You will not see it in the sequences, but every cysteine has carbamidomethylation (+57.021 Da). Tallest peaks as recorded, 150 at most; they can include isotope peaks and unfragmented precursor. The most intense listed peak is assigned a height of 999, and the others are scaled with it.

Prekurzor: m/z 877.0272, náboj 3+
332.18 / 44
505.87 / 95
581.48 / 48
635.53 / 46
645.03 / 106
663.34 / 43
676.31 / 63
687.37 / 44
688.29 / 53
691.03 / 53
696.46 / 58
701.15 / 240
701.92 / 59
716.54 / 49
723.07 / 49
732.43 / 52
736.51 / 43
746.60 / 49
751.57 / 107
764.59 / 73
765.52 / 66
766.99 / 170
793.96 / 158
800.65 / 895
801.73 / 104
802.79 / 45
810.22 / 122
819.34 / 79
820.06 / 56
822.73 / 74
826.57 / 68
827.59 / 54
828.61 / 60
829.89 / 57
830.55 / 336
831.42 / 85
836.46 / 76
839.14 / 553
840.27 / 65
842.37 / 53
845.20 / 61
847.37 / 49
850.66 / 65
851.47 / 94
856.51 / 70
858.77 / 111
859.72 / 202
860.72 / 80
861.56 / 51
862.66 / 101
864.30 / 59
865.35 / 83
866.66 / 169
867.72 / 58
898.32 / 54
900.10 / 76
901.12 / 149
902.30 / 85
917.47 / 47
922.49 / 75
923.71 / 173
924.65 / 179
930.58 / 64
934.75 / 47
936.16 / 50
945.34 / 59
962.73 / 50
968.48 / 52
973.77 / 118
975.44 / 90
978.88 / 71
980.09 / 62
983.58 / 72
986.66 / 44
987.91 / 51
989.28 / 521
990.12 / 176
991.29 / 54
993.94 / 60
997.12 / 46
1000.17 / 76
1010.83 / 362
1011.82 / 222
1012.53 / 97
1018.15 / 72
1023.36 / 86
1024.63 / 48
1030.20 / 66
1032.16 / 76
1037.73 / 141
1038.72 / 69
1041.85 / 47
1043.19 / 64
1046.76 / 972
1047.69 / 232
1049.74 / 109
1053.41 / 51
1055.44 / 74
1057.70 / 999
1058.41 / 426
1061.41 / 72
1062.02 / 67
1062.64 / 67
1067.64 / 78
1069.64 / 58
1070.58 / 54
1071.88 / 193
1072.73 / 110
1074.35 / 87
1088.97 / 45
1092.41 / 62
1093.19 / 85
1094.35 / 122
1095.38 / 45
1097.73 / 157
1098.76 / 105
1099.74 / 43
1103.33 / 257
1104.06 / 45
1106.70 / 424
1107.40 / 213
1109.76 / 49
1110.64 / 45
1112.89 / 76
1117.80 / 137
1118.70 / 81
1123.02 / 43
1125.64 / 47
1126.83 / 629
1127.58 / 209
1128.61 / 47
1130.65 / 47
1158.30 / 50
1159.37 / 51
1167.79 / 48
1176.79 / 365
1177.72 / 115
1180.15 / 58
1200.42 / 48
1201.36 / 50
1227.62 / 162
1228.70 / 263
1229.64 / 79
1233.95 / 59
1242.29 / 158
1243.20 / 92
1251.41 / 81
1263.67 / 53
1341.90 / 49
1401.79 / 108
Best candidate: not identified
Neutral mass: 2628.060 Da

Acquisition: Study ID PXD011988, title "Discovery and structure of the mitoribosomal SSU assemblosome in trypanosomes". This sample is of Trypanosoma brucei brucei TREU927 origin. Sample conditions: strain: TREU927; material: affinity-purified mitoribosomal small subunit assembly intermediate. The sample was digested using trypsin. The spectra were recorded on LTQ Orbitrap Elite. The fragment scans are low resolution (about ±0.5 m/z).